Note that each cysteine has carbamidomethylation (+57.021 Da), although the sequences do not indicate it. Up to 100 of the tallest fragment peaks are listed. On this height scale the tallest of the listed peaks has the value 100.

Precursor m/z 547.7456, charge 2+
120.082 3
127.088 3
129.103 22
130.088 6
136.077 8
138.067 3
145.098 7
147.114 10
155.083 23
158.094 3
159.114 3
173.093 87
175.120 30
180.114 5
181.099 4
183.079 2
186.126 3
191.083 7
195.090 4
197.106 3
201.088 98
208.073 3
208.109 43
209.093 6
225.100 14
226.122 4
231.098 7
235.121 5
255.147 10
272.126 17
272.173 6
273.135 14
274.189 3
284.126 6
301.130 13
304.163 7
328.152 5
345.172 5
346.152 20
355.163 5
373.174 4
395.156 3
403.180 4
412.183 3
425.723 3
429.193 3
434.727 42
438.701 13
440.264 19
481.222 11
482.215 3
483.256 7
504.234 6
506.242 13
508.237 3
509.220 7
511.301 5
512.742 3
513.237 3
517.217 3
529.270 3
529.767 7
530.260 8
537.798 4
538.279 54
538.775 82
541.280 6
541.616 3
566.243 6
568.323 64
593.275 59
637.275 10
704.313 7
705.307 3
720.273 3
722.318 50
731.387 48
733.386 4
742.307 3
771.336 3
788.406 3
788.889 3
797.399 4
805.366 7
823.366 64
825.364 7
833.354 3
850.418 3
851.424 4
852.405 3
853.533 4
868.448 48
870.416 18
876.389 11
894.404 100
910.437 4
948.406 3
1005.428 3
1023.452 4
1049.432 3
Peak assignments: {"175.12": "y1", "304.16": "y2", "894.40": "y8", "1023.45": "y9", "201.09": "b2", "158.09": "y1-NH3", "876.39": "y8-H2O", "438.70": "y8-H2O++", "1005.43": "y9-H2O", "183.08": "b2-H2O", "284.13": "b3-CH4SO", "173.09": "a2", "272.13": "AAE internal"}
Possible identities:
1. AEM[Oxidation]TAAAEER | 60%
2. other | 40%

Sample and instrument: Species sampled: Homo sapiens. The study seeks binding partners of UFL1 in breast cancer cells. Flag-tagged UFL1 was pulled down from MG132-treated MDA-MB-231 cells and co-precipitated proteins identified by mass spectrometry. The sample: strain: MDA-MB-231; material: cells; genotype: stable expression of Flag-UFL1; treatment: MG132; anti-Flag pull-down of Flag-UFL1; time: 6 h MG132; extract: anti-Flag immunoprecipitate, in-gel tryptic digest. Digestion protease: trypsin. Mass spectrometer: Q Exactive. Fragmentation method: HCD.